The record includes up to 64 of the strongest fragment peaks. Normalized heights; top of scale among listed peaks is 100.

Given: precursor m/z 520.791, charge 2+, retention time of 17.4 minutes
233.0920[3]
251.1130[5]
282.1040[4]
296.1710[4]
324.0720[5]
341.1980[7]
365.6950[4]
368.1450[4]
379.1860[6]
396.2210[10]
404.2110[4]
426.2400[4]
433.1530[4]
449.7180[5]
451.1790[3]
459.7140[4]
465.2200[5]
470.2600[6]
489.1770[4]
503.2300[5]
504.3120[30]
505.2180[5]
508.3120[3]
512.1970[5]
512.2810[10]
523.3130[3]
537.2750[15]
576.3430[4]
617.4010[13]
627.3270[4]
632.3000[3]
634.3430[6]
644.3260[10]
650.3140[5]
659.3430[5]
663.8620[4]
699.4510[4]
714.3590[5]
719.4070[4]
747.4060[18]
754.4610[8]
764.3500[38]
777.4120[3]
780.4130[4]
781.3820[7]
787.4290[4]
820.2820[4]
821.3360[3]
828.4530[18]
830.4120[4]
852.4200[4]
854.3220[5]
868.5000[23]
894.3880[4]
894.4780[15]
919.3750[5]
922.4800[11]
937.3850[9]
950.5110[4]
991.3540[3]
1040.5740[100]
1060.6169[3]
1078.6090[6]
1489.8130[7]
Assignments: 365.6950: b7-NH3++; 426.2400: y7-NH3++; 504.3120: y4; 512.2810: parent-NH3++; 537.2750: b5; 617.4010: y5; 634.3430: b6; 747.4060: b7; 754.4610: y6; 868.5000: y7; 894.4780: b8
Best match: TANHLPIFK - 99%
Modified residues: none | Monoisotopic mass: 1039.5815 Da | Backbone bonds with an ion: 7 of 8 | From protein: Phospholipase A-2-activating protein (PDIGIT_LOCUS3221, A0A9W4XFV3) | Protein's organism: Periconia digitata | Residues the ladder does not order: T1-A2

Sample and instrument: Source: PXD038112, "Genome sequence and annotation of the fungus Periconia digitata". Sampled organism(s): Periconia digitata. Proteins were digested with trypsin. The instrument was timsTOF Pro.